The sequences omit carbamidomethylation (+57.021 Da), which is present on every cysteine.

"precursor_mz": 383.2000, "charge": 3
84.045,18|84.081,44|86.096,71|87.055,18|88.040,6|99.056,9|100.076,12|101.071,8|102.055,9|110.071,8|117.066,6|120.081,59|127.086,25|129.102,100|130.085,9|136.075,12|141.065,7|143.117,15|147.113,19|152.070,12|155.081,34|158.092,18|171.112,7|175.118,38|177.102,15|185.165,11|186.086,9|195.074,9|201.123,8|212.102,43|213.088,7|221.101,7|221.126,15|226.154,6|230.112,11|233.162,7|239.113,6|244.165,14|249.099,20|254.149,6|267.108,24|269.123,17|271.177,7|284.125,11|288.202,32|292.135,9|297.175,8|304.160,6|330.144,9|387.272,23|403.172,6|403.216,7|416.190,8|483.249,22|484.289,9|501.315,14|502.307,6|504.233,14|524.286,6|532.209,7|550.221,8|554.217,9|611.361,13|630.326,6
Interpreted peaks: {"y1": 175.12, "y2": 288.20, "y3": 387.27, "y4": 501.32, "b2": 267.11, "b5": 550.22, "y1-NH3": 158.09, "y2-NH3": 271.18, "y4-NH3": 484.29, "b2-H2O": 249.10, "b4-H2O": 403.17, "b5-H2O": 532.21, "a1": 102.06, "a2": 239.11, "internal PGE": 284.13, "imm(E-H2O)": 84.05, "imm(L/I)": 86.10, "imm(N)": 87.06, "imm(H)": 110.07}
Putative IDs:
#1 EHPGEPNVIR (0.99)
PTMs: none
Monoisotopic mass: 1146.5782 Da
Mass error: +0.0 ppm
Matched intensity: 33%
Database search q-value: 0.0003
Taxon: Saccharomyces cerevisiae
Precursor neutral mass: 1146.578 Da
Residues the ladder does not order: E1-H2, P3-E5

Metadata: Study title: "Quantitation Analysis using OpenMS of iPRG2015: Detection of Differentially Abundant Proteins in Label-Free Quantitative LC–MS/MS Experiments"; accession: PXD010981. The sample was prepared from Saccharomyces cerevisiae. Experimental condition: strain: S288c (ATCC 204508); material: tryptic digest of whole cells with spiked-in protein digests; spike-in mixture: sample 1. Digestion protease: trypsin. The fragmentation method was HCD, and the measurements were made on Q Exactive.